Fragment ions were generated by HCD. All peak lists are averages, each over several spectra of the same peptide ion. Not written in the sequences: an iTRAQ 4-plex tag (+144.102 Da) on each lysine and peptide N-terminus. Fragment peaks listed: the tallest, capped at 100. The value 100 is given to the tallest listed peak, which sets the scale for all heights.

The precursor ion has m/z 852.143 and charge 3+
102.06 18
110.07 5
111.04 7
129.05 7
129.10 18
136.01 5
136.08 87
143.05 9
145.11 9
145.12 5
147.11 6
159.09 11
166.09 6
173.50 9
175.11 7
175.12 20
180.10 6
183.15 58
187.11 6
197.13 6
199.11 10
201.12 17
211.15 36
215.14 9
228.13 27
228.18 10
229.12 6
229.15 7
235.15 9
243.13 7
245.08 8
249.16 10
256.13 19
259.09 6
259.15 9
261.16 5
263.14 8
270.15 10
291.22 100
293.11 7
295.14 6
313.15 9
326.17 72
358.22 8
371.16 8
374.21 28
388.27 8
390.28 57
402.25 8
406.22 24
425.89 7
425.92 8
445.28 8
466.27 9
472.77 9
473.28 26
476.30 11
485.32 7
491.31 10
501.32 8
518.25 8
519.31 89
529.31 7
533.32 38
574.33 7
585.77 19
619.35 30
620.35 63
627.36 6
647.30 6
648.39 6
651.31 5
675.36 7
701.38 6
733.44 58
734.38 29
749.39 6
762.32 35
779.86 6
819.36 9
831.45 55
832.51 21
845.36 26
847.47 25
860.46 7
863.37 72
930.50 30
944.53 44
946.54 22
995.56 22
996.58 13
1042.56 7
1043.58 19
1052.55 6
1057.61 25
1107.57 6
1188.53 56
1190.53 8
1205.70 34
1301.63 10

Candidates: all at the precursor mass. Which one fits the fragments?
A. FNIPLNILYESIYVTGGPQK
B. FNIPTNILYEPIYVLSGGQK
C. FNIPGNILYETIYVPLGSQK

B fits best. Matched b and y ions by option: 3 for A, 14 for B and 3 for C.

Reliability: 99%
Fragment assignments:
y1 291.22
y3 476.30
y4 533.32
y5 620.35
y6 733.44
y7 832.51
y8 995.56
y10 1205.70
y12++ 749.39
b2 406.22
b3 519.31
b6 831.45
b7 944.53
b8 1057.61
y2-NH3 402.25
y6-H2O++ 358.22
a3 491.31
PTN-H2O internal 295.14
PTN internal 313.15
PIY internal 374.21
PIYV internal 473.28
Imm-E 102.06
Imm-Y 136.08
tag ion 145.11
y8 13C 996.58